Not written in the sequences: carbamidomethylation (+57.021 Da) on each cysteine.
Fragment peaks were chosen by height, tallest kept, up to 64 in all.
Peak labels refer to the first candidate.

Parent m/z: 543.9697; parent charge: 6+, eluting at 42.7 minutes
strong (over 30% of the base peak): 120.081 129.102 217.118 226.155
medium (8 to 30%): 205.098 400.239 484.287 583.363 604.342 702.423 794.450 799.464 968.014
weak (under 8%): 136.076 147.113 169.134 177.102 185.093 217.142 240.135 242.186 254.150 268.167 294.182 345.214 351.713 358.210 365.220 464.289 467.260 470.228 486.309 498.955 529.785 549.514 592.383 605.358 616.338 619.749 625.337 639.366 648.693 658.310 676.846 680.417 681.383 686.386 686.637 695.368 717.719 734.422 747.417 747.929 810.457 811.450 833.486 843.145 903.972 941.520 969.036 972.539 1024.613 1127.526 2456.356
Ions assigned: 217.12 y2 | 345.21 y3 | 605.36 y5 | 702.42 y6 | 351.71 y6²⁺ | 799.46 y7 | 400.24 y7²⁺ | 464.29 y8²⁺ | 1024.61 y9 | 747.42 y13²⁺ | 717.72 y19³⁺ | 205.10 b2 | 810.46 b8 | 294.18 y5-H2O²⁺ | 681.38 b14-H2O²⁺ | 177.10 a2 | 185.09 int SP | 226.16 int PK | 242.19 int LK | 268.17 int PVA | 365.22 int PPVA | 470.23 int EKPD | 486.31 int PFLK | 583.36 int PPFLK | 592.38 int PPVAVK | 658.31 int PSSEEK | 680.42 int PKPPFL | 120.08 immonium F
Top candidate: FGSPKPPVAVKPSSEEKPDKEPKPPFLKPT
Match probability: 0.90
Modified residues: none
Theoretical neutral mass: 3257.7700 Da
Error: +1.4 ppm
Intensity explained: 56%
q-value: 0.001
Residues whose order the peaks leave open: F1-G2, S3-V8, A9-K11, P12-K17, P18-E21, F26-L27, P29-T30

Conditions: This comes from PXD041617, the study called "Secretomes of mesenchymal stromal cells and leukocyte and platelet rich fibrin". organism=Homo sapiens. The sample: material: L-PRF conditioned medium; extract: conditioned medium, 3 kDa ultrafiltration. The digest was prepared with trypsin. Fragmentation by HCD; spectra measured on LTQ Orbitrap Elite.